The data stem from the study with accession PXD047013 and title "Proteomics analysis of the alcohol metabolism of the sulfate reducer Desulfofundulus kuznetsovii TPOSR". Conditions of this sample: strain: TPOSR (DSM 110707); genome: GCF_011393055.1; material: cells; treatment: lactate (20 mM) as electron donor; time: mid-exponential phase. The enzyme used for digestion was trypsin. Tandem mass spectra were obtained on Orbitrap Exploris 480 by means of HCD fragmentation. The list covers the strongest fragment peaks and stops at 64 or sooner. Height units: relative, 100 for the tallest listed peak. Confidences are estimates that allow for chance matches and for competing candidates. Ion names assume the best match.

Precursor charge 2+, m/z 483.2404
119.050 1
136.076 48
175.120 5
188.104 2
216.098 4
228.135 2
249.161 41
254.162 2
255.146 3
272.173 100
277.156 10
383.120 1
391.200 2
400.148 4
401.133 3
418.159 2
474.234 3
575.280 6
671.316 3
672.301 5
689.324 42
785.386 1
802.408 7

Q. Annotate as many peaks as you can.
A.
* 175.120 = y1
* 272.173 = y2
* 474.234 = y4
* 575.280 = y5
* 689.324 = y6
* 802.408 = y7
* 277.156 = b2
* 391.200 = b3
* 254.162 = y2-H2O
* 255.146 = y2-NH3
* 671.316 = y6-H2O
* 672.301 = y6-NH3
* 785.386 = y7-NH3
* 249.161 = a2
* 188.104 = int(NT-CO)
* 216.098 = int(NT)
* 228.135 = int(LN)
* 418.159 = int(NTSD)
* 136.076 = Y immonium

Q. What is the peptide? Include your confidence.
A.
1. YLNTSDPR | 99%

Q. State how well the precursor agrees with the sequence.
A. Calculated m/z: 483.2380; error: +5.0 ppm.

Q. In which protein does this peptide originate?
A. 3-isopropylmalate dehydratase small subunit (leuD, A0A1M6E4X9, Desulfofundulus thermosubterraneus), residues 25 to 32.